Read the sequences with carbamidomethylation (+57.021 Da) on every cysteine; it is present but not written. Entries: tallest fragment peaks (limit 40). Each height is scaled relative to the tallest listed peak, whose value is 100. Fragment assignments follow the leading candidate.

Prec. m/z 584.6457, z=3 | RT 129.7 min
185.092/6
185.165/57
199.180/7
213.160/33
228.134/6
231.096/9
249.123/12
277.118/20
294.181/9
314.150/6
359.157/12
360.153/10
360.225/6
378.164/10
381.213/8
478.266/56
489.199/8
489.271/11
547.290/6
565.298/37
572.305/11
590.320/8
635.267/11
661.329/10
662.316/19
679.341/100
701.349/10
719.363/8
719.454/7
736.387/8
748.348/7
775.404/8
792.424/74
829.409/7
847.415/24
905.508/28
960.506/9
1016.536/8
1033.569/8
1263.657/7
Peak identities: 294.181 is y2 +FK | 381.213 is y3 +S | 478.266 is y4 +P | 565.298 is y5 +S | 679.341 is y6 +N | 792.424 is y7 +L | 905.508 is y8 +L | 1033.569 is y9 +Q | 1263.657 is y11 +TE | 213.160 is b2 +IV | 360.225 is b3 +F | 489.271 is b4 +E | 590.320 is b5 +T | 719.363 is b6 +E | 847.415 is b7 +Q | 960.506 is b8 +L | 547.290 is y5-H2O | 661.329 is y6-H2O | 662.316 is y6-NH3 | 775.404 is y7-NH3 | 1016.536 is y9-NH3 | 572.305 is b5-H2O | 701.349 is b6-H2O | 829.409 is b7-H2O | 185.165 is a2 | 185.092 is int SP | 228.134 is int LN | 231.096 is int ET | 249.123 is int FE-CO | 277.118 is int FE | 359.157 is int TEQ | 360.153 is int FET-H2O | 378.164 is int FET
Ranking:
#1 IVFETEQLLNSPSFK, 99%
Modified residues: none
Chemical formula: C81H126N18O25
Theoretical neutral mass: 1750.9142 Da
Backbone bonds with an ion: 12 of 14
Protein: Probable S-adenosylmethionine synthase (mat, O67275)
Protein positions: 175-189
Species: Aquifex aeolicus
Precursor neutral mass: 1750.915 Da
Order not fixed by the main ion series: I1-V2, F14-K15

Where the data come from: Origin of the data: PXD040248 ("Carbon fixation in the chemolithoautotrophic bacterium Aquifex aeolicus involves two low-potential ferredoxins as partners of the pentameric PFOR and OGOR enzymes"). The sample is from Aquifex aeolicus. The sample: strain: VF5; material: cells; medium: SME mineral medium with H2/CO2 and thiosulfate; time: late exponential phase; extract: soluble fraction. Proteolysis: trypsin. Precursors were fragmented using HCD; instrument: Q Exactive.